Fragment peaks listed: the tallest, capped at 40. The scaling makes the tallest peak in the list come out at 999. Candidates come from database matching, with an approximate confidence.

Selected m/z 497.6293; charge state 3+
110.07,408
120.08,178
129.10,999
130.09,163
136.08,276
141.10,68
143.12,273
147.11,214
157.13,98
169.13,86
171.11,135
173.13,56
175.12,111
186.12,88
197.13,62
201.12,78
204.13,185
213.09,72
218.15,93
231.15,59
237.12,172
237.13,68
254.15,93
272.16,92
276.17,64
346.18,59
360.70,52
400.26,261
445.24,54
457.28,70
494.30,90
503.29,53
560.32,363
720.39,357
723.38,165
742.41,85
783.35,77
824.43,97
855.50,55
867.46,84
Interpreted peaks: 147.11 y1 +K, 204.13 y2 +G, 400.26 y4 +PV, 171.11 b1 +(cam)-L, 742.41 b6, 855.50 b7 +I, 129.10 y1-H2O, 130.09 y1-NH3, 186.12 y2-H2O, 143.12 a1, 254.15 internal PVG, 457.28 internal KTNI, 110.07 Imm-H
Hits:
  (cam)-LDKTNIIHVPVGK | 0.70
  LDK(cam)TNIIHVPVGK | 0.10
  another sequence or form | 0.20

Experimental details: Sample: Roseburia intestinalis L1-82. The protease here was trypsin. Fragment spectra were generated by HCD and measured on Q Exactive.